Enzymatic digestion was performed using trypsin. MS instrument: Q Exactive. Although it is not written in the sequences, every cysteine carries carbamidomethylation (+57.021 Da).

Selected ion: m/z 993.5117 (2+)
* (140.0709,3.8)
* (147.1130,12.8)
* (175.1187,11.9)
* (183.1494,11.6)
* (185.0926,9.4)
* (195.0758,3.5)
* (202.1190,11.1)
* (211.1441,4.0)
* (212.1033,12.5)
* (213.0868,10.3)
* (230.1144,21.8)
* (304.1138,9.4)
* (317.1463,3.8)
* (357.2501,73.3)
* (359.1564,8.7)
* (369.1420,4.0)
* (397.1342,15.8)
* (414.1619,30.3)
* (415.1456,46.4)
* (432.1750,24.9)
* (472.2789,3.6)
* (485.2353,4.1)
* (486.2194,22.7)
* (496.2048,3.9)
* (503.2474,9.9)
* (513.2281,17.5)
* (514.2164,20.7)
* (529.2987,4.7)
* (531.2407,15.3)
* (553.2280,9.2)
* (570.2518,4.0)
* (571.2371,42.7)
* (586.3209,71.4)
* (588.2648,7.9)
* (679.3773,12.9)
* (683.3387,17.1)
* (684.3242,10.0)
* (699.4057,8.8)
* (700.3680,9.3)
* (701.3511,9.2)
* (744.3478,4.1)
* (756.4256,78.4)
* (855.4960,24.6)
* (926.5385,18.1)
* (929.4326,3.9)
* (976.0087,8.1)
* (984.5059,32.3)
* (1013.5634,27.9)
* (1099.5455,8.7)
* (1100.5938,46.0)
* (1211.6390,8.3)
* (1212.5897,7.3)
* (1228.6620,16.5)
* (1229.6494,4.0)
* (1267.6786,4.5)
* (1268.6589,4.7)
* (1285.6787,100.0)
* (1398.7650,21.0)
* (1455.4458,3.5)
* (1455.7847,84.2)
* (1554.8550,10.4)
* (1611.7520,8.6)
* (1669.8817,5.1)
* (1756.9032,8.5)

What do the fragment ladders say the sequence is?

A neutral mass of 1985.009 Da follows from the precursor at m/z 993.5117 with charge 2+.

y ladder from the C-terminus, baseline water + proton = 19.018:
y1 147.1130: +128.0952 = K
y3 357.2501: +210.1371 = a gap consistent with L/I + P
y4 472.2789: +115.0288 = D
y5 529.2987: +57.0198 = G
y6 586.3209: +57.0222 = G
y7 699.4057: +113.0848 = L/I
y8 756.4256: +57.0199 = G
y9 855.4960: +99.0704 = V
y10 926.5385: +71.0425 = A
y11 1013.5634: +87.0249 = S
y12 1100.5938: +87.0304 = S
y13 1228.6620: +128.0682 = Q
y14 1285.6787: +57.0167 = G
y15 1398.7650: +113.0863 = L/I
y16 1455.7847: +57.0197 = G
y17 1554.8550: +99.0703 = V
y18 1669.8817: +115.0267 = D
y19 1756.9032: +87.0215 = S
Gap from the last y ion to MH+: 229.11 = a gap consistent with Q + T

b ladder (N-terminus first), start = proton (1.007):
b2 230.1144: +229.1071 = a gap consistent with Q + T
b3 317.1463: +87.0319 = S
b4 432.1750: +115.0287 = D
b5 531.2407: +99.0657 = V
b6 588.2648: +57.0241 = G
b7 701.3511: +113.0863 = L/I

Combined: [229.1071 Da]SDVGLGQSSAVGLGGD[210.1371 Da]K. These steps give only the mass of each gap. L is written for L/I.

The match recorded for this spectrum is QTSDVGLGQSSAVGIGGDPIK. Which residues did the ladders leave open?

229.1071: QT, 229.106 by calculation
210.1371: PI, 210.137 by calculation
Peptide mass: 1985.007 Da (calculated).

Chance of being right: 0.99
Marked peaks:
147.1130 → y1
183.1494 → int PI-CO
202.1190 → a2
211.1441 → int PI
212.1033 → b2-H2O
213.0868 → b2-NH3
230.1144 → b2
304.1138 → int TSD
317.1463 → b3
357.2501 → y3
359.1564 → int SDVG
414.1619 → b4-H2O
415.1456 → b4-NH3
432.1750 → b4
472.2789 → y4
503.2474 → a5
513.2281 → b5-H2O
514.2164 → b5-NH3
529.2987 → y5
531.2407 → b5
570.2518 → b6-H2O
571.2371 → b6-NH3
586.3209 → y6
588.2648 → b6
683.3387 → b7-H2O
684.3242 → b7-NH3
699.4057 → y7
701.3511 → b7
756.4256 → y8
855.4960 → y9
926.5385 → y10
984.5059 → parent-H2O(2+)
1013.5634 → y11
1100.5938 → y12
1211.6390 → y13-NH3
1212.5897 → b13-H2O
1228.6620 → y13
1267.6786 → y14-H2O
1268.6589 → y14-NH3
1285.6787 → y14
1398.7650 → y15
1455.7847 → y16
1554.8550 → y17
1611.7520 → b18-H2O
1669.8817 → y18
1756.9032 → y19